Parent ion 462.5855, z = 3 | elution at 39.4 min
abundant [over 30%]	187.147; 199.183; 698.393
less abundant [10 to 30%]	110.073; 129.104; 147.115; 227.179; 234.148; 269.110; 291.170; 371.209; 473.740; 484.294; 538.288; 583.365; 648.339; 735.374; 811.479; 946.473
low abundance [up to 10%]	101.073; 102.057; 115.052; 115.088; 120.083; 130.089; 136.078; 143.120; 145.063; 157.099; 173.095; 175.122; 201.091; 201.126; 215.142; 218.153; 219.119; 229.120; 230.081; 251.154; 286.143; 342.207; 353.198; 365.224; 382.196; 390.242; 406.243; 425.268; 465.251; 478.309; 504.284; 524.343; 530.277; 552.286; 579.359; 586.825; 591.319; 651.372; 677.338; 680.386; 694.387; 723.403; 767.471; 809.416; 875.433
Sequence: MHIVGLSGSNVGSK (99%)
PTMs: none
Chemical formula: C58H100N18O19S
Monoisotopic mass: 1384.7133 Da
Backbone bonds with an ion: 11 of 13
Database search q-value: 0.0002
Residues the ladder does not order: M1-H2, V4-G5
Identified fragments: y1 +K (147.115), y2 +S (234.148), y3 +G (291.170), y4 +V (390.242), y5 +N (504.284), y6 +S (591.319), y7 +G (648.339), y8 +S (735.374), b2 +MH (269.110), b3 +I (382.196), b5 +VG (538.288), b6 +L (651.372), y1-18 (129.104), y1-17 (130.089), Imm-H (110.073)
Likely interfering peptide: GGDDTLFAK/2 at m/z 462.24, with b2 (115.052), y2 (218.153), b3 (230.081), y3 (365.224), y4 (478.309), y5 (579.359), y6 (694.387), y7 (809.416)

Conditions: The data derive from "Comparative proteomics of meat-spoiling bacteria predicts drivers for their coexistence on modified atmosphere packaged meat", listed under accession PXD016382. The sample: material: bacterial cells; medium: meat simulation medium; time: exponential growth phase. The enzyme used for digestion was trypsin. MS instrument: Q Exactive HF-X | fragmentation: HCD.